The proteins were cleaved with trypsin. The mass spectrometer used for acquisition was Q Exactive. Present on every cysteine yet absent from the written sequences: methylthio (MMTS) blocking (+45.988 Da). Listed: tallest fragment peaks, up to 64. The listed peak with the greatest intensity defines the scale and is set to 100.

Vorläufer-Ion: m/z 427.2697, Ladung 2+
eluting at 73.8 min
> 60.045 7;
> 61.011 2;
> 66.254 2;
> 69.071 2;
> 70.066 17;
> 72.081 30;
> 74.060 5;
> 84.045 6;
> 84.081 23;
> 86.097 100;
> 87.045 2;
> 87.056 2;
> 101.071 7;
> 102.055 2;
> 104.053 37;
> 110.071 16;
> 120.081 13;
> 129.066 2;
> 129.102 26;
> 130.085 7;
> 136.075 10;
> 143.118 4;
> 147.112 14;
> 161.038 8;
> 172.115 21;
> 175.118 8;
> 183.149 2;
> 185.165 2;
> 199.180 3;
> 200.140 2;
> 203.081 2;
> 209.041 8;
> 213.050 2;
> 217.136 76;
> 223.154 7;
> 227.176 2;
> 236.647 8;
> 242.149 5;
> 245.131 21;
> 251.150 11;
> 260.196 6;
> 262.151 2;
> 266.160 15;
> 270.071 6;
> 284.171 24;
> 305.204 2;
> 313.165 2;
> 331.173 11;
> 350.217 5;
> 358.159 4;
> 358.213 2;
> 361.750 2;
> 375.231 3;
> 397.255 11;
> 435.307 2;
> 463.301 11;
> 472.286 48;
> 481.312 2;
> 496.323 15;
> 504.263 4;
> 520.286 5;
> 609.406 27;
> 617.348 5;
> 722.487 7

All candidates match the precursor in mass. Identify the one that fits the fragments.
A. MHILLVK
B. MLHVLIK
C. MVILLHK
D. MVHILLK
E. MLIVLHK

Select E (MLIVLHK).

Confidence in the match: 99%
Explained peaks:
147.11 y1
284.17 y2
397.26 y3
496.32 y4
609.41 y5
305.20 y5(2+)
722.49 y6
361.75 y6(2+)
245.13 b2
358.21 b3
129.10 y1-18
130.09 y1-17
266.16 y2-18
217.14 a2
199.18 int(LI-28)
223.15 int(LH-28)
227.18 int(LI)
251.15 int(LH)
350.22 int(VLH)
463.30 int(IVLH)
72.08 imm(V)
84.08 imm(K-17)
86.10 imm(L/I)
104.05 imm(M)
110.07 imm(H)